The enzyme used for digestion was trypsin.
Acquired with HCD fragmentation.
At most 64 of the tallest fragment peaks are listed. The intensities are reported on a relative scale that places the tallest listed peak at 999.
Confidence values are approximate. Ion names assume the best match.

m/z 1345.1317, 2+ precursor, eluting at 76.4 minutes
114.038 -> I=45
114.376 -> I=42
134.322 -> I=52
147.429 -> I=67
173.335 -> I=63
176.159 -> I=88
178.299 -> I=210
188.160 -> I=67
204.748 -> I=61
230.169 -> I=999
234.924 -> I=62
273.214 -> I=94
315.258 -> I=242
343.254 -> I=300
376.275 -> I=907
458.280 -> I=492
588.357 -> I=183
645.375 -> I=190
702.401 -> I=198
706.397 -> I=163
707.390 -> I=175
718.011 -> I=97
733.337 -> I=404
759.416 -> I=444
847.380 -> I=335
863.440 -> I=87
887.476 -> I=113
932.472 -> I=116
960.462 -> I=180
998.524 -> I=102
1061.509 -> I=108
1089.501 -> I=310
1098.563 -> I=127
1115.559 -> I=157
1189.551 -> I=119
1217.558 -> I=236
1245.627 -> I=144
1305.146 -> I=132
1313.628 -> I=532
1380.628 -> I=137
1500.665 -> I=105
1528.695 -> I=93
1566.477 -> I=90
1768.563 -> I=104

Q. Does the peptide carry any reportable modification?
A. Yes. Modification(s): a TMT 6/10/11-plex tag on the N-terminus, carbamidomethylation on C3, oxidation on M11 and a TMT 6/10/11-plex tag on K19.

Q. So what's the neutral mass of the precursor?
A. 2688.249 Da, found by subtracting 1.00728 from the m/z and multiplying the difference by 2.

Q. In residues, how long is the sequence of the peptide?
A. 19 residues long.

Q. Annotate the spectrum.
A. cleaved tag (230.169); a1 (315.258); b1 (343.254); y1 (376.275); b2 (458.280); y3 (588.357); y4 (645.375); y5 (702.401); b4 (733.337); y6 (759.416); b5 (847.380); y7 (887.476); a6 (932.472); b6 (960.462); a7 (1061.509); b7 (1089.501); b8 (1217.558); b9 (1380.628)

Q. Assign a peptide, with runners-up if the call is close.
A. (tmt)-IDC(cam)DNLEQYFM(ox)QQGGGPDK(tmt) (very strong)

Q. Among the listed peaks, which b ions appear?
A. b1, b2, b4, b5, b6, b7, b8 and b9.

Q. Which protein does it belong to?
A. ATP-dependent RNA helicase DDX1 (Ddx1, Q91VR5, Mus musculus), residues 517 to 535.